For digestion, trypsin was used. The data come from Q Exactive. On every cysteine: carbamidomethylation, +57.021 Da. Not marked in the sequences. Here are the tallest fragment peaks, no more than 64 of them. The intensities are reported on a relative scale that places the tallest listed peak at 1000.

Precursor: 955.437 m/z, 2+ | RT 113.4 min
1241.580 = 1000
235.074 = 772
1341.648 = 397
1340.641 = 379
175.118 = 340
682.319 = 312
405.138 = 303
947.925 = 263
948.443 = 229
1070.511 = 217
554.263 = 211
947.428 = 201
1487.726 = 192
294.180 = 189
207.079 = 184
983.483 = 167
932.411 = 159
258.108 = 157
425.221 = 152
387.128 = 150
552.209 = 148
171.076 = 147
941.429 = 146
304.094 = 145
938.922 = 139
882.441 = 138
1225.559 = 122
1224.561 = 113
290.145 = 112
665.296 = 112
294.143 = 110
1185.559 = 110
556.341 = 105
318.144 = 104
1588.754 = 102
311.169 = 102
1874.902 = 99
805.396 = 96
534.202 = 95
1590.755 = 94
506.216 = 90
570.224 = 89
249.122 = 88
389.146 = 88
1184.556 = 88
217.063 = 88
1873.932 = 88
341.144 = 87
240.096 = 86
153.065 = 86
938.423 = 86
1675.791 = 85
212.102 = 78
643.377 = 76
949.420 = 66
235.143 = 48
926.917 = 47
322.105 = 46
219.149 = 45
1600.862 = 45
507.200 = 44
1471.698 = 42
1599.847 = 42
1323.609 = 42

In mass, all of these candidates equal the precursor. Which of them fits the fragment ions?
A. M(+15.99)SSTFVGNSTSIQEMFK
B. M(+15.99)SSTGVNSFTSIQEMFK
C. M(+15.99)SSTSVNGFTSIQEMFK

M(+15.99)SSTFVGNSTSIQEMFK, choice A.

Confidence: 99%
Identified fragments: 171.08 b2-CH4SO, 207.08 a2, 217.06 b2-H2O, 235.07 b2, 249.12 internal TF, 258.11 b3-CH4SO, 294.18 y2, 304.09 b3-H2O, 322.11 b3, 389.15 internal QEM, 405.14 b4-H2O, 425.22 y3, 552.21 b5-H2O, 554.26 y4, 570.22 b5, 665.30 y5-NH3, 682.32 y5, 882.44 y7, 983.48 y8, 1070.51 y9, 1184.56 y10, 1185.56 y10 isotope, 1224.56 y11-NH3, 1225.56 y11-NH3 isotope, 1241.58 y11, 1323.61 y12-NH3, 1340.64 y12, 1341.65 y12 isotope, 1487.73 y13, 1588.75 y14, 1675.79 y15